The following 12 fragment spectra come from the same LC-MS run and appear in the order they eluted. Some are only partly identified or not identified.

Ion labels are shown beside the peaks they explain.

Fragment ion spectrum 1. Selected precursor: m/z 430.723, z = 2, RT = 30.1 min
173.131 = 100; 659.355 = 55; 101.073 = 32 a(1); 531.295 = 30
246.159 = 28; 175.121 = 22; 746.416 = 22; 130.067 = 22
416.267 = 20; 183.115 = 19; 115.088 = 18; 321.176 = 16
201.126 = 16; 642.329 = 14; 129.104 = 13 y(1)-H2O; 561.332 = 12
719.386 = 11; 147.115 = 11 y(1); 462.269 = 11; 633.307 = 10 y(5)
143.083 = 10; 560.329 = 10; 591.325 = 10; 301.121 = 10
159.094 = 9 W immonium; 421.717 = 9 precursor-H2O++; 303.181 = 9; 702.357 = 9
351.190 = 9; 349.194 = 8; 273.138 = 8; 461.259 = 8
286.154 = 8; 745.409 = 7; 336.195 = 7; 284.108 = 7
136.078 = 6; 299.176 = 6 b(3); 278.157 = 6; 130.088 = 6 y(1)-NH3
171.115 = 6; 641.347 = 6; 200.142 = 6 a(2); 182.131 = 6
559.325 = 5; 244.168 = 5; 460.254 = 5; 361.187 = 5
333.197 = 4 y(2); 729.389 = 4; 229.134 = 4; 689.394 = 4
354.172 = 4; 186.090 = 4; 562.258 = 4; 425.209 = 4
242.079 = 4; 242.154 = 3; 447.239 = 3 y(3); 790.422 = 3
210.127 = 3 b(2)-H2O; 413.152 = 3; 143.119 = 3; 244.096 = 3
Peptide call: QVADNWK (high, 90%)
Formula: C38H57N11O12 | Calculated monoisotopic mass: 859.4188 Da
Another precursor seems to contribute: AAQELAMK/2 at m/z 431.24, with b(2) 143.083, y(2) 278.157, y(3) 349.194, y(5) 591.325, y(6) 719.386, y(7) 790.422

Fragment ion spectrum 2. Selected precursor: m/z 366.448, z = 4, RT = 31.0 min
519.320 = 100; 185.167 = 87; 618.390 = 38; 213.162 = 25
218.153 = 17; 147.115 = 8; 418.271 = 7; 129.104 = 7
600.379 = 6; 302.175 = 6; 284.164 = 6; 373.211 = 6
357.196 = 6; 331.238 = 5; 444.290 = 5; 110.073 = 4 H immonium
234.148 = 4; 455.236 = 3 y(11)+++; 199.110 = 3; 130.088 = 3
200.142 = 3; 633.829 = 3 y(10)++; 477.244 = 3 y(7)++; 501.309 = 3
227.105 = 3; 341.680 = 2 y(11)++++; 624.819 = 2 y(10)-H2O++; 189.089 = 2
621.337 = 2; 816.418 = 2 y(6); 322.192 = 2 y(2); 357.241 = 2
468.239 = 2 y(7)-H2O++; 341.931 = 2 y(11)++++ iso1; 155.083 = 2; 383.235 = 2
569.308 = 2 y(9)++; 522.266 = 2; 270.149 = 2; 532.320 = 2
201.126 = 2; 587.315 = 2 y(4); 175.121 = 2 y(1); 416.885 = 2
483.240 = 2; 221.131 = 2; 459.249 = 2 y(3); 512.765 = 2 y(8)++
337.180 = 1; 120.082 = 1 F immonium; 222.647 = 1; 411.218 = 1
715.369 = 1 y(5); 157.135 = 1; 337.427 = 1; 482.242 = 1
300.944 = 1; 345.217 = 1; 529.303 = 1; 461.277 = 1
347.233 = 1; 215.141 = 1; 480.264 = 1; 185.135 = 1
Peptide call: VPELAHTQQHFR (high, 90%)
Formula: C65H99N21O18 | Calculated monoisotopic mass: 1461.7477 Da

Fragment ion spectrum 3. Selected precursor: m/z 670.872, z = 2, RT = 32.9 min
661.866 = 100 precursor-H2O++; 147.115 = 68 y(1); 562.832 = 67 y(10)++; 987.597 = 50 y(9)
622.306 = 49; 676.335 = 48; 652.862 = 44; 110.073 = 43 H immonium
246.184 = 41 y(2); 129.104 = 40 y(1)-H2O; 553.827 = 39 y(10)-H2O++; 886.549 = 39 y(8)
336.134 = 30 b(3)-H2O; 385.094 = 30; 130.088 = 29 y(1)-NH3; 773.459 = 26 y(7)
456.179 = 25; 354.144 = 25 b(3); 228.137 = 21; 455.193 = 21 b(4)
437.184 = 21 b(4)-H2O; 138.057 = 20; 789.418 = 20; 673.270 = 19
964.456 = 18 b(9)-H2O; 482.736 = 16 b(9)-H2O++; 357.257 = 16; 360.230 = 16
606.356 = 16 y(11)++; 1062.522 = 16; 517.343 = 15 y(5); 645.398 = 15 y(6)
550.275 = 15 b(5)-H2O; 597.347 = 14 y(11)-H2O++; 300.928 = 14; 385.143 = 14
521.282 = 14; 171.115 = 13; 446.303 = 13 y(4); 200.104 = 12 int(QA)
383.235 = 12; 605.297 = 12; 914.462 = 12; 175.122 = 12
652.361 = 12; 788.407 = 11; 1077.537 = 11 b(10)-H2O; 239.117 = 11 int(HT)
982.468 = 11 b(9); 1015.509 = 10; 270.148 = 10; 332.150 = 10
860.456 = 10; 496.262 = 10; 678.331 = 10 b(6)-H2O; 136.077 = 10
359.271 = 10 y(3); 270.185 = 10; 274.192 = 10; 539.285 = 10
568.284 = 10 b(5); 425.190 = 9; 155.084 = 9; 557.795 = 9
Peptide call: ESHTLQQASLVK (very high, 99%)
Formula: C57H97N17O20 | Calculated monoisotopic mass: 1339.7096 Da | Protein match: Alpha/beta hydrolase (C122C_1185, A0A9Q3XU73)

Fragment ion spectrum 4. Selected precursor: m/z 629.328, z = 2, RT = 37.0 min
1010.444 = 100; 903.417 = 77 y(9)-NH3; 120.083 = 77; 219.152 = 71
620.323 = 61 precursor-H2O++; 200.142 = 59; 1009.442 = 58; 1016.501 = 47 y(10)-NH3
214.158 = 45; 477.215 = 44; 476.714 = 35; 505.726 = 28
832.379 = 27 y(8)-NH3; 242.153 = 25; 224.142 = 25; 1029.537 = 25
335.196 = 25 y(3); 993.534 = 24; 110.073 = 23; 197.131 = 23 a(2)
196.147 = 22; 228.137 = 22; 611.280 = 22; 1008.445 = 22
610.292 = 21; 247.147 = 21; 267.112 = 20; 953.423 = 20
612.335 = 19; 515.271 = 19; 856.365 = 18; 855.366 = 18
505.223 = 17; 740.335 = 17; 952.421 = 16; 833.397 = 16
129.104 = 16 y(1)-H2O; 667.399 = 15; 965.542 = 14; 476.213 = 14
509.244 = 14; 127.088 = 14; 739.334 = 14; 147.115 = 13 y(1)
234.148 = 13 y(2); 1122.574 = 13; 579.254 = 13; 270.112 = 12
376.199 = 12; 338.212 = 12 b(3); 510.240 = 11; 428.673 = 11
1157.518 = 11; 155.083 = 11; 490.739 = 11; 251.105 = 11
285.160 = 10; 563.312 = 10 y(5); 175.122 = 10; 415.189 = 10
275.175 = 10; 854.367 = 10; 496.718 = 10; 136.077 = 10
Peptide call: [Gln->pyro-Glu]-QLIANGDEVTSK (high, 90%)
Formula: C53H88N14O21 | Calculated monoisotopic mass: 1256.6248 Da

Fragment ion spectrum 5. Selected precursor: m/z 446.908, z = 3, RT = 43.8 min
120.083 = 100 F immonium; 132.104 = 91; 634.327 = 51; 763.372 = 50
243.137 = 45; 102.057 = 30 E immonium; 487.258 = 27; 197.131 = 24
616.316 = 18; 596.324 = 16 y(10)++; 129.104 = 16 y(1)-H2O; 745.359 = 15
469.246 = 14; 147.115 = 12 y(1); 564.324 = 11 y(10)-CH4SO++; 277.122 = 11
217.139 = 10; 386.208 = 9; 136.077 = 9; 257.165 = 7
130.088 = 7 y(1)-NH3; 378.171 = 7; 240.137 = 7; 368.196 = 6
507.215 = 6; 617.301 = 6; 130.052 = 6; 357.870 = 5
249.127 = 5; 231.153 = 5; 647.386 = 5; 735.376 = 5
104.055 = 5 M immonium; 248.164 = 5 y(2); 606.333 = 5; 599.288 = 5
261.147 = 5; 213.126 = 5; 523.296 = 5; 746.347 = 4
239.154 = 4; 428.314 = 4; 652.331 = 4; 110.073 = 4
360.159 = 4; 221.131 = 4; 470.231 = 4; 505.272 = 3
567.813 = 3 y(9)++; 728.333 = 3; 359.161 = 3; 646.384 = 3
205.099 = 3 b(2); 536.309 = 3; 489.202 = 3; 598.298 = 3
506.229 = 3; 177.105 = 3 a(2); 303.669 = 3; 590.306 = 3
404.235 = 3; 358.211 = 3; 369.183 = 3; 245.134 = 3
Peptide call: FGMM[Oxidation]LRPEITK (low, 50%); alternatively FGM[Oxidation]MLRPEITK (low, 40%)
These differ only in where the modification sits.

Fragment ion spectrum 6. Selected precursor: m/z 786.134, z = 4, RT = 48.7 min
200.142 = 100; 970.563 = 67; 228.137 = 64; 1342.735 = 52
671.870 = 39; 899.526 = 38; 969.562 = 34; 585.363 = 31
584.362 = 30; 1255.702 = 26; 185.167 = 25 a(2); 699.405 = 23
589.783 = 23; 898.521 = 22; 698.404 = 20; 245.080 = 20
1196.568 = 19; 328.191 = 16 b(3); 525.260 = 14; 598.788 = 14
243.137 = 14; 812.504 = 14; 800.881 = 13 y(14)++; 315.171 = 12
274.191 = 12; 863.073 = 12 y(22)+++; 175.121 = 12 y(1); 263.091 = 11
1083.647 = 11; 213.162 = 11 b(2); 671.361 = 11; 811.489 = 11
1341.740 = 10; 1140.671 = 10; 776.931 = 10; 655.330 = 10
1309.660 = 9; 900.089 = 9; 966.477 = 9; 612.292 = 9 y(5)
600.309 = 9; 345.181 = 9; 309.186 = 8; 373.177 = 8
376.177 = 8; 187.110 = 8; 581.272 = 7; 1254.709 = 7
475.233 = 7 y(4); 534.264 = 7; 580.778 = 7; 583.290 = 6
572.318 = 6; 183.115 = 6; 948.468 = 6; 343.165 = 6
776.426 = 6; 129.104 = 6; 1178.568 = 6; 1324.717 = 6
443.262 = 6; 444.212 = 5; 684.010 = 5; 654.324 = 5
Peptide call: LVDVQWEDEEGLKPNYDADLTVHGENR (high, 90%)
Formula: C136H205N37O49 | Calculated monoisotopic mass: 3140.4687 Da
Another precursor seems to contribute: EGGHTVGAGTVTEIED/2 at m/z 786.37, with y(2) 263.091, y(3) 376.177, b(6) 581.272, b(11) 966.477, b(13) 1196.568, b(14) 1309.660

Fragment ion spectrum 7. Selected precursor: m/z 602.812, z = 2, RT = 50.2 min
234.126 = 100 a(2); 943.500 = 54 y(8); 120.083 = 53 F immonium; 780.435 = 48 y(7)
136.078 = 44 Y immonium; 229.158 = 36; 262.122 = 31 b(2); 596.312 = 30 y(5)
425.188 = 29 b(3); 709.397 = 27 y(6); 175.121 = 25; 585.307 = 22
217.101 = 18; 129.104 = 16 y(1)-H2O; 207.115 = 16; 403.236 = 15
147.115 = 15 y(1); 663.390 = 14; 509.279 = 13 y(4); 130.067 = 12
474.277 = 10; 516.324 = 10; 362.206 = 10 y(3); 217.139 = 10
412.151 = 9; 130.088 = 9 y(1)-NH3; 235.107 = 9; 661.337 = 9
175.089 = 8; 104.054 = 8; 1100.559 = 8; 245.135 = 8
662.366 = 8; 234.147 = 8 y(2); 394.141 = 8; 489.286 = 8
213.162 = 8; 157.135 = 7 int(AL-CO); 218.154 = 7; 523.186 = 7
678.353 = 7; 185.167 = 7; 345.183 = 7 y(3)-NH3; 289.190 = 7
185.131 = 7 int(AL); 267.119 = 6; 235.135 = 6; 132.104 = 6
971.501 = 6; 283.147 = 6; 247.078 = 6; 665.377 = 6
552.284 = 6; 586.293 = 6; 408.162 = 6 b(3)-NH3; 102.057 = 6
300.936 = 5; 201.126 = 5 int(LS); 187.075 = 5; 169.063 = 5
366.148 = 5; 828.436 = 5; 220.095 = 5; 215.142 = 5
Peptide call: NFYALSFQSK (very high, 99%)
Formula: C57H81N13O16 | Calculated monoisotopic mass: 1203.5924 Da

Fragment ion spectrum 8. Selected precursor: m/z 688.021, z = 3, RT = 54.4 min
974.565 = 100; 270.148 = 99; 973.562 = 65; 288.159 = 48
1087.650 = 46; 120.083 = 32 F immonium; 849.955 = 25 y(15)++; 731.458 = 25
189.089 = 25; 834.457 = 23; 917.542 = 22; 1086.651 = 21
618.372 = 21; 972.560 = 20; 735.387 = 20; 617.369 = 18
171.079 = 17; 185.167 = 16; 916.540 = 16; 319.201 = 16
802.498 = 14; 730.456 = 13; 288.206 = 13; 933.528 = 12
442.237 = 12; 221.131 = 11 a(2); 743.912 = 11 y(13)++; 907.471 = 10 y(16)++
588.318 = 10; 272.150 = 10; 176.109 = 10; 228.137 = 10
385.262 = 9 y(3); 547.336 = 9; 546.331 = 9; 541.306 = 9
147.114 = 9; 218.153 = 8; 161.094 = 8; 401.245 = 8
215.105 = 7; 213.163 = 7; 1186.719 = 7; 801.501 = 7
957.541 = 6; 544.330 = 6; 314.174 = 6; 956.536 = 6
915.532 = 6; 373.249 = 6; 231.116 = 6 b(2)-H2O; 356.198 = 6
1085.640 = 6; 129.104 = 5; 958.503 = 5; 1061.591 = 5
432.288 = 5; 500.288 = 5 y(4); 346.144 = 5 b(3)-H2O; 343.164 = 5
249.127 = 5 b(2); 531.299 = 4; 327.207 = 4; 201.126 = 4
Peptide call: FTDPDGRPTLADYIDIPR (high, 90%)
Formula: C92H140N24O30 | Calculated monoisotopic mass: 2061.0167 Da | Protein match: Pseudouridine synthase (C122C_0678, A0A9Q3SY12)
Another precursor seems to contribute: STVIGNALANITAK/2 at m/z 686.90, with y(1) 147.114, b(2) 189.089, y(2) 218.153, b(3) 288.159, y(3) 319.201, b(4) 401.245, y(4) 432.288, y(5) 546.331, y(6) 617.369, y(7) 730.456, y(9) 915.532, y(10) 972.560, y(11) 1085.640

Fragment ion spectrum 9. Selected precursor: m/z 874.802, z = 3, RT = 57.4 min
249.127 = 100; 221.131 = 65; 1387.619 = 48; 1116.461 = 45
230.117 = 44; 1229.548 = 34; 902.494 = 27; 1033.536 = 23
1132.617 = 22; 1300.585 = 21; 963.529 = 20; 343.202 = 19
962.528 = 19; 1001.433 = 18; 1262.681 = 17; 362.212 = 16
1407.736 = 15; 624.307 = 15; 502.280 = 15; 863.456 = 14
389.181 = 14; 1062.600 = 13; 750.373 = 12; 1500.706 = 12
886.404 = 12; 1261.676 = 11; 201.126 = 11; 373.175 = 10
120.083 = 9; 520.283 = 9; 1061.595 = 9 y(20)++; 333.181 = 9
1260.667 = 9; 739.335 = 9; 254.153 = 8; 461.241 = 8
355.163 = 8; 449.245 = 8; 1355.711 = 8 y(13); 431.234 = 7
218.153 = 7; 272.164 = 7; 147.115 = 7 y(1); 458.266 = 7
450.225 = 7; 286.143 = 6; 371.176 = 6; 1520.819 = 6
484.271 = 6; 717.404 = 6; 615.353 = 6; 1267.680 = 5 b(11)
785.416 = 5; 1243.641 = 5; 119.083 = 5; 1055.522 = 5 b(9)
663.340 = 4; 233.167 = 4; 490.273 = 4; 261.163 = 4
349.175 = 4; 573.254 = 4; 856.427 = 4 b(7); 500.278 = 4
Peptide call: DRNDELIAQLVPENAILAQNSNGK (low, 60%)
Another precursor seems to contribute: TFISALDDFDYQDAK/2 at m/z 874.92, with y(2) 218.153, b(2) 249.127, y(3) 333.181, b(3) 362.212, b(4) 449.245, y(4) 461.241, b(5) 520.283, y(5) 624.307, y(6) 739.335, y(7) 886.404, y(8) 1001.433, y(9) 1116.461, y(10) 1229.548, y(11) 1300.585, y(12) 1387.619, y(13) 1500.706

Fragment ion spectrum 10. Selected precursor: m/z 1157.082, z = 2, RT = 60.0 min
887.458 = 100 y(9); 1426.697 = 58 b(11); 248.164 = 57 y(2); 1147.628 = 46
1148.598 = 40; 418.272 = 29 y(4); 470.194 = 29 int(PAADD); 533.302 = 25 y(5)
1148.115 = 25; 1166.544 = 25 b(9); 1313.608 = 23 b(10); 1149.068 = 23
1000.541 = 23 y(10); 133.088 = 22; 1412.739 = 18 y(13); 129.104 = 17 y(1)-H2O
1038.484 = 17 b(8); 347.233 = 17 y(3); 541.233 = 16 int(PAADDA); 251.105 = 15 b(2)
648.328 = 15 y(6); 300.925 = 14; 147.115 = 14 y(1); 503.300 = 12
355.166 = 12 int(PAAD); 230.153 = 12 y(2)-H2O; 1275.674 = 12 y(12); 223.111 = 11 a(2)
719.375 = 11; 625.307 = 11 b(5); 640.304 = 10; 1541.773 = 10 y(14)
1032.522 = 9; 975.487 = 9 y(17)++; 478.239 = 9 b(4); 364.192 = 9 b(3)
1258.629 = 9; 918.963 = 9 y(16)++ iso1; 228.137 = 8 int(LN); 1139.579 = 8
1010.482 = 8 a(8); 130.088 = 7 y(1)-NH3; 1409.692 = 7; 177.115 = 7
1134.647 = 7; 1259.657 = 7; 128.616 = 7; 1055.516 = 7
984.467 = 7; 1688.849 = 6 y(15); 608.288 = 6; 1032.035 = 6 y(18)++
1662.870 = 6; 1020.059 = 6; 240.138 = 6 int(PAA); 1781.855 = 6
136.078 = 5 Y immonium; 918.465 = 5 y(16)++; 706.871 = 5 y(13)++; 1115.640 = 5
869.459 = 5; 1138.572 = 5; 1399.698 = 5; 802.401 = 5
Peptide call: SYLNFFEHQFLPAADDAVTK (very high, 99%)
Formula: C108H153N25O32 | Calculated monoisotopic mass: 2312.1113 Da | Protein match: Diadenylate cyclase (cdaA, A0A9Q3SWZ2)

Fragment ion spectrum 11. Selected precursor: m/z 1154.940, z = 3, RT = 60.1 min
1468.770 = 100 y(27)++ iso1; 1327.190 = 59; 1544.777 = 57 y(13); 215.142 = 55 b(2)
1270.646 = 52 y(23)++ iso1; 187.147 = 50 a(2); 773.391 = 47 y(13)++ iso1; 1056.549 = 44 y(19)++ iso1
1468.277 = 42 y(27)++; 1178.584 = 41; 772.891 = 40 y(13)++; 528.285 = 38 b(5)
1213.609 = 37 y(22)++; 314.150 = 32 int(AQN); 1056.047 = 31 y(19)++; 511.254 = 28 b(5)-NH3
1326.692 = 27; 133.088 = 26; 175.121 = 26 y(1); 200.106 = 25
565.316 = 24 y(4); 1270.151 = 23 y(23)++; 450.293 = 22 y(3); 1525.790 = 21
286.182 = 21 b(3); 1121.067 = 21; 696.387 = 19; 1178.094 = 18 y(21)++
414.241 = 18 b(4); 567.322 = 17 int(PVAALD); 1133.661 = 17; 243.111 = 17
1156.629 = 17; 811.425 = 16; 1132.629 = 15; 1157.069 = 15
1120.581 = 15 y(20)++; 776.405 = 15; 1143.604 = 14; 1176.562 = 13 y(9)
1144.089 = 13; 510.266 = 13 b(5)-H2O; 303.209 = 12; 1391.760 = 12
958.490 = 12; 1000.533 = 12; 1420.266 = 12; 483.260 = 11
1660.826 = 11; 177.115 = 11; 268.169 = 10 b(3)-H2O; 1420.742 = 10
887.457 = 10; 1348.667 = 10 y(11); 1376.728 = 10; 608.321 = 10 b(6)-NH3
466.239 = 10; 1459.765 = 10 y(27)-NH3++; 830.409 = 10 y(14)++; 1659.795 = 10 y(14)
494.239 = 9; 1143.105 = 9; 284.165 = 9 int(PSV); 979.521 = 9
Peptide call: TLAQNPSVLLADEPVAALDPVTAHEVMDDFKR (high, 90%)
Formula: C152H244N40O50S | Calculated monoisotopic mass: 3461.7501 Da

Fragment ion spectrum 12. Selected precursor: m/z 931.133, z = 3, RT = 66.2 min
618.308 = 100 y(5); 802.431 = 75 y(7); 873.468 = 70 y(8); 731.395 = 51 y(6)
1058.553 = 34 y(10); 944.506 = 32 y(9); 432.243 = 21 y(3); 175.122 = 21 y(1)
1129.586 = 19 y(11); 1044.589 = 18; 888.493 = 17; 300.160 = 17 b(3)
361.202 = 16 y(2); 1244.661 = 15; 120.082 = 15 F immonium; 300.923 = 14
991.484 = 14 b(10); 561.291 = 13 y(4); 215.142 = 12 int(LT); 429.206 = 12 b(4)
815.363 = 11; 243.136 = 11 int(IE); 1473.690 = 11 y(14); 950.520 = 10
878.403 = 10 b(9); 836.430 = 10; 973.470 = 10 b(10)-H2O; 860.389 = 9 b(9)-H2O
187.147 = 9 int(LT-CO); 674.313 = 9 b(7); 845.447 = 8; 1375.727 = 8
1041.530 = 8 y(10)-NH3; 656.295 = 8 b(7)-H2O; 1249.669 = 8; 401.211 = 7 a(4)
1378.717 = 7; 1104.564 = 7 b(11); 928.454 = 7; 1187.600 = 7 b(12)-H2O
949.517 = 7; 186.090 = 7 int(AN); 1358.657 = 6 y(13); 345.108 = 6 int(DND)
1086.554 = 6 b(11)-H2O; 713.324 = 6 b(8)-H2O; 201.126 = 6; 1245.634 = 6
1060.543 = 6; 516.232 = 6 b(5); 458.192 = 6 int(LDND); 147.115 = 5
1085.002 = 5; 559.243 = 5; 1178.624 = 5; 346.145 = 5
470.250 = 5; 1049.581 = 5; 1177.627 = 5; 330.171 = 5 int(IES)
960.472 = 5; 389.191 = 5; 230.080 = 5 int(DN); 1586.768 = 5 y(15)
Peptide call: ADIESGTGFLLTLDNDANAAALGEAWR (very high, 99%)
Formula: C121H187N33O43 | Calculated monoisotopic mass: 2790.3461 Da

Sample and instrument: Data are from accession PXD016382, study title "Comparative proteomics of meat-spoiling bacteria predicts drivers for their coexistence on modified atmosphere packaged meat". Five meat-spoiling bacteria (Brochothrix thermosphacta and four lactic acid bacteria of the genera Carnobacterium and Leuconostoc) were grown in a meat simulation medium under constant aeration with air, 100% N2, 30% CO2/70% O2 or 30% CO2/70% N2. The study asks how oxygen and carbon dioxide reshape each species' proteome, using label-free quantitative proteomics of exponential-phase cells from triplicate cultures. The sample: material: bacterial cells; medium: meat simulation medium; time: exponential growth phase. Proteins were cut into peptides with trypsin. MS2 spectra: HCD, acquired on Q Exactive HF-X.